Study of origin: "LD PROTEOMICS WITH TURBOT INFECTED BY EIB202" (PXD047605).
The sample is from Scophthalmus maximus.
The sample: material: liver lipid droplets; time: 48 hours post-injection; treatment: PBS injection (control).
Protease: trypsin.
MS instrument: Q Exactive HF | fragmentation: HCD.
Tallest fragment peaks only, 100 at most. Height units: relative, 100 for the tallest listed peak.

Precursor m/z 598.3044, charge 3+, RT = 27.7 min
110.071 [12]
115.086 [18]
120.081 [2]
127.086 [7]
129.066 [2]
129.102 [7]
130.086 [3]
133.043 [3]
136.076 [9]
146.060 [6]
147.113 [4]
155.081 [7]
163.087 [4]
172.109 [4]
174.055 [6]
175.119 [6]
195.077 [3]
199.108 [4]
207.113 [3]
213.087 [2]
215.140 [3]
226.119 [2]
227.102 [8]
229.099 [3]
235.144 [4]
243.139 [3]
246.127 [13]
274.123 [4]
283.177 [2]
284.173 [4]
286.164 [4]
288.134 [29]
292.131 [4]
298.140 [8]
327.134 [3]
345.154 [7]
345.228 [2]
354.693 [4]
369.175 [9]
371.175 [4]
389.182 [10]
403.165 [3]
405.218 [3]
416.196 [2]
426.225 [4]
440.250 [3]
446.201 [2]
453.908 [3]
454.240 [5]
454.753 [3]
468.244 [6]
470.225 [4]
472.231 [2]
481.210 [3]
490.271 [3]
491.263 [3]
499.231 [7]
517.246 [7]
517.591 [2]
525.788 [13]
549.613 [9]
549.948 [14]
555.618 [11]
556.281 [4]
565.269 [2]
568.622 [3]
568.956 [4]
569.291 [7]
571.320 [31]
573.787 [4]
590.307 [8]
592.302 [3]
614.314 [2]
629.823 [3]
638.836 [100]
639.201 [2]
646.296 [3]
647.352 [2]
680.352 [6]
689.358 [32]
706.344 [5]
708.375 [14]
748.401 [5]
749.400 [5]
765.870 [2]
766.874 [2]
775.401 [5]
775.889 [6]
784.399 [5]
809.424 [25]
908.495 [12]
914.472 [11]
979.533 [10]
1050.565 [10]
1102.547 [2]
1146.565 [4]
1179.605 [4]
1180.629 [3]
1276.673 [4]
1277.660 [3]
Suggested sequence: AGPW[Trp->Kynurenin]TPEAAVTHPEAVR
How sure: probable, 90%
Molecular formula: C79H121N23O25
Monoisotopic mass: 1791.8904 Da
Precursor error: +0.5 ppm
Measured neutral mass: 1791.891 Da
Peak identities: {"immonium H": 110.071, "internal-GP-CO": 127.086, "b2": 129.066, "internal-GP": 155.081, "y1": 175.119, "internal-TP": 199.108, "b3": 226.119, "internal-PE": 227.102, "y5^2+": 286.164, "internal-PW[Trp->Kynurenin]": 288.134, "internal-W[Trp->Kynurenin]T": 292.131, "internal-PEA": 298.140, "internal-GPW[Trp->Kynurenin]": 345.154, "y3": 345.228, "y6^2+": 354.693, "internal-PEAA": 369.175, "internal-PW[Trp->Kynurenin]T": 389.182, "y7^2+": 405.218, "b4": 416.196, "internal-GPW[Trp->Kynurenin]T": 446.201, "y8^2+": 454.753, "internal-PEAAV": 468.244, "y9^2+": 490.271, "b5-H2O": 499.231, "b5": 517.246, "y10^2+": 525.788, "y15^3+": 555.618, "internal-PEAAVT": 569.291, "y5": 571.320, "y11^2+": 590.307, "p-H2O^3+": 592.302, "y12-H2O^2+": 629.823, "y12^2+": 638.836, "y13-H2O^2+": 680.352, "y13^2+": 689.358, "y6": 708.375, "y14-H2O^2+": 775.401, "y14-NH3^2+": 775.889, "y14^2+": 784.399, "y7": 809.424, "y8": 908.495, "y9": 979.533, "y10": 1050.565, "y11": 1179.605, "y12": 1276.673}